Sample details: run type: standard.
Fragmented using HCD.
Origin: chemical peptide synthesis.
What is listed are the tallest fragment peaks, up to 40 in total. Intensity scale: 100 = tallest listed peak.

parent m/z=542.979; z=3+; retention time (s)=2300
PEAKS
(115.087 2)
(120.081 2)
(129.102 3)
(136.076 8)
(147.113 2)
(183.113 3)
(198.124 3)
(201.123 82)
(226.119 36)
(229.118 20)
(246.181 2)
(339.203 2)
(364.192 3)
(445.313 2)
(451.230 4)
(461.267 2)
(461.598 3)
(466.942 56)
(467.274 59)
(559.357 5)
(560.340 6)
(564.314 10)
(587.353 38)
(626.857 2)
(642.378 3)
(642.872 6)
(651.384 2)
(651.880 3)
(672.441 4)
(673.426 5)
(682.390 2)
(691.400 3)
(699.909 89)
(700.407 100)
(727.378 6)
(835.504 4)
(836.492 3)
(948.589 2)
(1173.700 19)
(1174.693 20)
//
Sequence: DLPQPQIYLNAKVK
Match confidence: 0.99
Modifications: none | Intensity explained: 94% | Cleavages seen: 10 of 13 | Residues whose order the peaks leave open: D1-L2, P5-Q6, A11-K12
Assignments:
| m/z | ion |
|---|---|
| 129.102 | y1-H2O |
| 136.076 | Y immonium |
| 147.113 | y1 |
| 198.124 | internal-PQ-CO |
| 201.123 | a2 |
| 226.119 | internal-PQ |
| 229.118 | b2 |
| 246.181 | y2 |
| 339.203 | internal-LPQ |
| 445.313 | y4 |
| 451.230 | internal-PQPQ |
| 466.942 | y12+++ |
| 467.274 | y12+++ M+1 |
| 559.357 | y5 |
| 564.314 | internal-PQPQI |
| 587.353 | y10++ |
| 642.872 | y11-NH3++ |
| 651.384 | y11++ |
| 651.880 | y11++ M+1 |
| 672.441 | y6 |
| 691.400 | y12-NH3++ |
| 699.909 | y12++ |
| 700.407 | y12++ M+1 |
| 727.378 | internal-PQPQIY |
| 835.504 | y7 |
| 948.589 | y8 |
| 1173.700 | y10 |
| 1174.693 | y10 M+1 |